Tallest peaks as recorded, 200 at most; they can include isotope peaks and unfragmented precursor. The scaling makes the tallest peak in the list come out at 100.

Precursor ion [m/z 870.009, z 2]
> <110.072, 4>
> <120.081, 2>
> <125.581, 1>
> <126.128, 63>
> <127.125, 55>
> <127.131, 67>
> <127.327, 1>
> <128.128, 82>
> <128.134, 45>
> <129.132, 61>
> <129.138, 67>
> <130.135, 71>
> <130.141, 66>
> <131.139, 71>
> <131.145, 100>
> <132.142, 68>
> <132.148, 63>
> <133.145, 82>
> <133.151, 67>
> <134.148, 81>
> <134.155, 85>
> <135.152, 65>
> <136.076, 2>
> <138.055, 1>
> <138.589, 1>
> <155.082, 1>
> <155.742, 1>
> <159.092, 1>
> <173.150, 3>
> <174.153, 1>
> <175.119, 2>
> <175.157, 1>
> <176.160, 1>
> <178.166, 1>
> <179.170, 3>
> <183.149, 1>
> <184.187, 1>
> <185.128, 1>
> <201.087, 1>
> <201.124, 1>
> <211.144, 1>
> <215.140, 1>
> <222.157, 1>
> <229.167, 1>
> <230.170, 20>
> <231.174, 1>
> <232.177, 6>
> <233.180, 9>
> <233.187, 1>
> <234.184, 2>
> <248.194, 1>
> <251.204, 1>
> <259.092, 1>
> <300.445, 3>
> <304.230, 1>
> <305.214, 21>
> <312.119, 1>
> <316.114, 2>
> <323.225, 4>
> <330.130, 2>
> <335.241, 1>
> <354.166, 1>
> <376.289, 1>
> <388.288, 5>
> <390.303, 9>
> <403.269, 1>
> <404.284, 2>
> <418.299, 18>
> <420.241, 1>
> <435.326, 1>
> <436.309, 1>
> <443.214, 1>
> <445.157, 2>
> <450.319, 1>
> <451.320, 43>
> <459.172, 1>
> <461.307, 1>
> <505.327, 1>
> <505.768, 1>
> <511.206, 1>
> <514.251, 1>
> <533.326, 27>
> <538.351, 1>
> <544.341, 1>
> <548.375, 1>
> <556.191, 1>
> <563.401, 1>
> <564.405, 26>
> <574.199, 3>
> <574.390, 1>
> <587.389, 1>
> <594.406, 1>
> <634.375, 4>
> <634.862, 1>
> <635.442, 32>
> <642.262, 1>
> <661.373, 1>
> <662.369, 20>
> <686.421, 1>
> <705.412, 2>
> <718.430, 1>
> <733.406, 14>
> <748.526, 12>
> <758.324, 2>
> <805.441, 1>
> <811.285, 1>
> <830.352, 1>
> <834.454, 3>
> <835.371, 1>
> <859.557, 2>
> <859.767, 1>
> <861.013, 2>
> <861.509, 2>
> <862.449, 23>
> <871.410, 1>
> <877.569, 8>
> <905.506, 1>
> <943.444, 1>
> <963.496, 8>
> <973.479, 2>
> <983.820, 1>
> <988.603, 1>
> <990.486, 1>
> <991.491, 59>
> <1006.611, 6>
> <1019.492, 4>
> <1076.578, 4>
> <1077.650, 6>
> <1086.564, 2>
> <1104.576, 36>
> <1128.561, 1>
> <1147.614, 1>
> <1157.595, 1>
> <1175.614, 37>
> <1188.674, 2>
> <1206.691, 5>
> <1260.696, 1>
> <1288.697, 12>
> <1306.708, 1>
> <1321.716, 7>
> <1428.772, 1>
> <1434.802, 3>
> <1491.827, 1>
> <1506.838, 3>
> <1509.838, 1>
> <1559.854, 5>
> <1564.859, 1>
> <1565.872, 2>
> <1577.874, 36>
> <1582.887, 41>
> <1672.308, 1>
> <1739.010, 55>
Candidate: [TMTpro]-LDEAEQ[Deamidated]LALK[TMTpro] [0.50] or [TMTpro]-LDEAEQ[Deamidated]IALK[TMTpro] [0.50]
Mass alone cannot separate the I and L versions.
Precursor neutral mass: 1738.003 Da
Matched peaks, taking the likeliest candidate:
451.320: y(1)
564.405: y(2)
635.442: y(3)
748.526: y(4)
877.569: y(5)
1006.611: y(6)
1077.650: y(7)
1206.691: y(8)
1321.716: y(9)
418.299: b(1)
533.326: b(2)
662.369: b(3)
733.406: b(4)
862.449: b(5)
991.491: b(6)
1104.576: b(7)
1175.614: b(8)
1288.697: b(9)
988.603: y(6)-H2O
1188.674: y(8)-H2O
973.479: b(6)-H2O
1086.564: b(7)-H2O
1157.595: b(8)-H2O
390.303: a(1)
505.327: a(2)
634.375: a(3)
705.412: a(4)
834.454: a(5)
963.496: a(6)
1076.578: a(7)
1147.614: a(8)
1260.696: a(9)
1739.010: prec
185.128: LA internal
201.087: EA internal
259.092: EQ[Deamidated] internal
312.119: EAE-H2O internal
316.114: DEA internal
330.130: EAE internal
443.214: AEQ[Deamidated]L internal
445.157: DEAE internal
459.172: EAEQ[Deamidated] internal
305.214: intact tag
126.128: tag reporter
127.125: tag reporter
127.131: tag reporter
128.128: tag reporter
128.134: tag reporter
129.132: tag reporter
129.138: tag reporter
130.135: tag reporter
130.141: tag reporter
131.139: tag reporter
131.145: tag reporter
132.142: tag reporter
132.148: tag reporter
133.145: tag reporter
133.151: tag reporter
134.148: tag reporter
134.155: tag reporter
135.152: tag reporter

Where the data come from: This sample is of Homo sapiens origin. Proteolysis: trypsin. Mass spectrometer used: Q Exactive HF-X. The software merged each recognised isotope cluster into one peak at charge 1.